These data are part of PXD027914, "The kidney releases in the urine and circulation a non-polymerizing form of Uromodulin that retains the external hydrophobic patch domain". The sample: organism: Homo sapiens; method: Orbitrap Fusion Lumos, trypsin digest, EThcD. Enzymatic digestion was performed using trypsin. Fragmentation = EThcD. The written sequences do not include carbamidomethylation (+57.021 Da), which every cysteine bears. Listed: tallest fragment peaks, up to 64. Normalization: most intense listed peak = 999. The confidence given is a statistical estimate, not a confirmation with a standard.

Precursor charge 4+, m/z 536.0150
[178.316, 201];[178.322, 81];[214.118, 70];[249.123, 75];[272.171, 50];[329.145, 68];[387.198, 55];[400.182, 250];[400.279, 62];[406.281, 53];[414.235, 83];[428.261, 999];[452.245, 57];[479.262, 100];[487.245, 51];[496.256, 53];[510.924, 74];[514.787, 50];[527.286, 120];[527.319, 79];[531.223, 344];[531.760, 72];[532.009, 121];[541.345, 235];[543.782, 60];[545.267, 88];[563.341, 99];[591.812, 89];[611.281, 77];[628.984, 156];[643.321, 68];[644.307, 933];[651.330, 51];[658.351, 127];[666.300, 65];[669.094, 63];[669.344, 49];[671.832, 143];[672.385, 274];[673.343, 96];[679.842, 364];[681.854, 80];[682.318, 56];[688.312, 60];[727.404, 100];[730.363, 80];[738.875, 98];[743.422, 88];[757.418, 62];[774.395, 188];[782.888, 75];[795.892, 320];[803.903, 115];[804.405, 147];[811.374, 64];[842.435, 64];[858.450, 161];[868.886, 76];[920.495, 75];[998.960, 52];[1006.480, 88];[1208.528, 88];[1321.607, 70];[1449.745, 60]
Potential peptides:
* KLFDELHGELYNADYWK (prob. 99%)
Mods: none; Monoisotopic mass: 2140.0266 Da; Precursor mass error: +2.0 ppm; Share of listed intensity explained: 20%; Backbone bonds with an ion: 11 of 16; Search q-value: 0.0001; Neutral mass: 2140.031 Da; Order not fixed by the main ion series: L2-F3, E5-G8, Y15-W16
Interpreted peaks:
ion	m/z
c3+	406.281
c8++	479.262
b12+++	487.245
y3+	496.256
b13+++	510.924
prec-NH3++++	531.760
prec-NH3++++ 13C	532.009
c9++	543.782
b10++	591.812
y4+	611.281
z5+	666.300
b11++	673.343
c11++	681.854
y5+	682.318
b12++	730.363
c12++	738.875
c13++	774.395
z13++	811.374
z14++	868.886
z16++	998.960
c16++	1006.480